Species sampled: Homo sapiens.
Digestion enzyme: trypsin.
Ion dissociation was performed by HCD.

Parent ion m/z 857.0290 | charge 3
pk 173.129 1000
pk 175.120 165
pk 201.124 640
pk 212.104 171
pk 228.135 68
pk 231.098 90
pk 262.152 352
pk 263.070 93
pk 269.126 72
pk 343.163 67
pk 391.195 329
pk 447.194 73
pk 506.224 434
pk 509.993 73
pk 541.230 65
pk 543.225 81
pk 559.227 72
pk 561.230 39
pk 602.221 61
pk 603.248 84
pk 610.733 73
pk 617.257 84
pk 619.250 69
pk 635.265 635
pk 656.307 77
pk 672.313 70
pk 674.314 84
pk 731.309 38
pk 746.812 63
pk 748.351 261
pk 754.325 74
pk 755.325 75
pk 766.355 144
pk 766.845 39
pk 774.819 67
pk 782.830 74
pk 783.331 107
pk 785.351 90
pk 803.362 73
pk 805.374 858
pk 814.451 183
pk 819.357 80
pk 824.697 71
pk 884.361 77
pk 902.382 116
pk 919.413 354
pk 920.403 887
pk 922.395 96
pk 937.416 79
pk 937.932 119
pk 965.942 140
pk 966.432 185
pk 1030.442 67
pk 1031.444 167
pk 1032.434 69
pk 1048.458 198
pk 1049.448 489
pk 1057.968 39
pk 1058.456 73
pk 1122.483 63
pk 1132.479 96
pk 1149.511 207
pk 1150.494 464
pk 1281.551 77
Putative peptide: TVMDGGLESDGPNM(ox)TENGLEDESR - 99%
Share of listed intensity explained: 63%
Backbone bonds with an ion: 17 of 23
Protein: RNA-binding protein FXR2 (FXR2, P51116)
Species: Homo sapiens
Residues whose order the peaks leave open: T1-V2, M3-D4, S9-D10, P12-M14
Annotation:
pk 173.129 1000 [a2]
pk 175.120 165 [y1]
pk 201.124 640 [b2]
pk 212.104 171 [int. PN]
pk 228.135 68 [int. GGL]
pk 231.098 90 [int. TE]
pk 262.152 352 [y2]
pk 263.070 93 [unassigned]
pk 269.126 72 [int. GPN]
pk 343.163 67 [int. DGGL]
pk 391.195 329 [y3]
pk 447.194 73 [b4]
pk 506.224 434 [y4]
pk 509.993 73 [unassigned]
pk 541.230 65 [unassigned]
pk 543.225 81 [b6-H2O]
pk 559.227 72 [unassigned]
pk 561.230 39 [b6]
pk 602.221 61 [unassigned]
pk 603.248 84 [unassigned]
pk 610.733 73 [unassigned]
pk 617.257 84 [y5-H2O]
pk 619.250 69 [unassigned]
pk 635.265 635 [y5]
pk 656.307 77 [b7-H2O]
pk 672.313 70 [unassigned]
pk 674.314 84 [b7]
pk 731.309 38 [unassigned]
pk 746.812 63 [unassigned]
pk 748.351 261 [y6]
pk 754.325 74 [y13(2+)]
pk 755.325 75 [unassigned]
pk 766.355 144 [unassigned]
pk 766.845 39 [unassigned]
pk 774.819 67 [unassigned]
pk 782.830 74 [y14(2+)]
pk 783.331 107 [y14(2+) 13C]
pk 785.351 90 [b8-H2O]
pk 803.362 73 [b8]
pk 805.374 858 [y7]
pk 814.451 183 [unassigned]
pk 819.357 80 [unassigned]
pk 824.697 71 [unassigned]
pk 884.361 77 [unassigned]
pk 902.382 116 [y8-NH3]
pk 919.413 354 [y8]
pk 920.403 887 [unassigned]
pk 922.395 96 [unassigned]
pk 937.416 79 [unassigned]
pk 937.932 119 [unassigned]
pk 965.942 140 [unassigned]
pk 966.432 185 [unassigned]
pk 1030.442 67 [y9-H2O]
pk 1031.444 167 [y9-NH3]
pk 1032.434 69 [unassigned]
pk 1048.458 198 [y9]
pk 1049.448 489 [unassigned]
pk 1057.968 39 [unassigned]
pk 1058.456 73 [unassigned]
pk 1122.483 63 [unassigned]
pk 1132.479 96 [y10-NH3]
pk 1149.511 207 [y10]
pk 1150.494 464 [unassigned]
pk 1281.551 77 [unassigned]